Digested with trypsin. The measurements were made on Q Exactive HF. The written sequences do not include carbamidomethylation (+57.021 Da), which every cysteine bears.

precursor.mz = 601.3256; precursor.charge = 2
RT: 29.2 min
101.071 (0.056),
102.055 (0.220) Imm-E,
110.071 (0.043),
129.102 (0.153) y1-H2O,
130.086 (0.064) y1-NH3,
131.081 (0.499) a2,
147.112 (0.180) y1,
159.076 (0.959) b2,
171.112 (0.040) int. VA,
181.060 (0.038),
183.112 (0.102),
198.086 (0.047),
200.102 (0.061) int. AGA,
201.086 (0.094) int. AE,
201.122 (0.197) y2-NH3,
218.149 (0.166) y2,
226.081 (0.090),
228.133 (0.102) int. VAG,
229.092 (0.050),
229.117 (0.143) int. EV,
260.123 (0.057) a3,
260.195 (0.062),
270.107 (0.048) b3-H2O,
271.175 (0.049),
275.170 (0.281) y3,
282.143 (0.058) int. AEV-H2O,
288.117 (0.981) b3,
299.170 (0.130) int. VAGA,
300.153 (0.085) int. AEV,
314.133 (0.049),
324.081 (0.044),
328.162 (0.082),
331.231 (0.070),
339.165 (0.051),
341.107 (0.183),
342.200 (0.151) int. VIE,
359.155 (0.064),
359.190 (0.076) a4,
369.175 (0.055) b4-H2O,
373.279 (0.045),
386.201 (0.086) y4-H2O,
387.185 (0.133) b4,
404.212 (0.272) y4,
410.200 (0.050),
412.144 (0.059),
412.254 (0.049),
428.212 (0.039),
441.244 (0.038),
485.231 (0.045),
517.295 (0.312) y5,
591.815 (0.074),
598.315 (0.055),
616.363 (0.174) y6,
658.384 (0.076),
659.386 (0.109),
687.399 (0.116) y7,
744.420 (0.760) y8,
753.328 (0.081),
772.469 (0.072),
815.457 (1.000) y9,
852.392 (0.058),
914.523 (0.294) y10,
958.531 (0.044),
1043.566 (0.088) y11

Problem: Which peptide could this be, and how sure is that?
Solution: SAEVAGAVIEGAK
Certainty: 99%